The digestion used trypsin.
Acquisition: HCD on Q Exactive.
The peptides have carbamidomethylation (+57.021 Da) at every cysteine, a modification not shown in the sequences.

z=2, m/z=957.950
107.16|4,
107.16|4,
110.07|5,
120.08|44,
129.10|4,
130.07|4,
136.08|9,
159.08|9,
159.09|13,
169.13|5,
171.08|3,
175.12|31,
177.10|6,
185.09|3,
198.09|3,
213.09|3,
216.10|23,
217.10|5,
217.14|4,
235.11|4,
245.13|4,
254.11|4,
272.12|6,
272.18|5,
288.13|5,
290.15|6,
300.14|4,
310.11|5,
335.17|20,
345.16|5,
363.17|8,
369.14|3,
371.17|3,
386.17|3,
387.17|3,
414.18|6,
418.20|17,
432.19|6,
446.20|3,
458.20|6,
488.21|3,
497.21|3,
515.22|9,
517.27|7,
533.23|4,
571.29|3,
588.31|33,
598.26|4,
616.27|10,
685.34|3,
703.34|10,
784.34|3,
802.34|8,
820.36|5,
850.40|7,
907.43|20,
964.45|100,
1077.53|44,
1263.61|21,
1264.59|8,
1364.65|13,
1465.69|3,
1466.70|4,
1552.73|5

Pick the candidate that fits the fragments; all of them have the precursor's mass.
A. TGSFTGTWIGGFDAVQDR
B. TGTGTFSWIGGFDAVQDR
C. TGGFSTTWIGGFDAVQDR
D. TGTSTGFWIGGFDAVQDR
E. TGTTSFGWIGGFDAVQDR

The answer is C.

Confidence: very high, 99%
Explained peaks:
- 175.12: y1
- 290.15: y2
- 418.20: y3
- 517.27: y4
- 588.31: y5
- 703.34: y6
- 850.40: y7
- 907.43: y8
- 964.45: y9
- 1077.53: y10
- 1263.61: y11
- 1552.73: y14
- 159.08: b2
- 216.10: b3
- 363.17: b4
- 198.09: b3-H2O
- 345.16: b4-H2O
- 432.19: b5-H2O
- 533.23: b6-H2O
- 820.36: b8-H2O
- 335.17: a4
- 217.10: int(FS-H2O)
- 235.11: int(FS)
- 288.13: int(TW)
- 120.08: immonium F
- 159.09: immonium W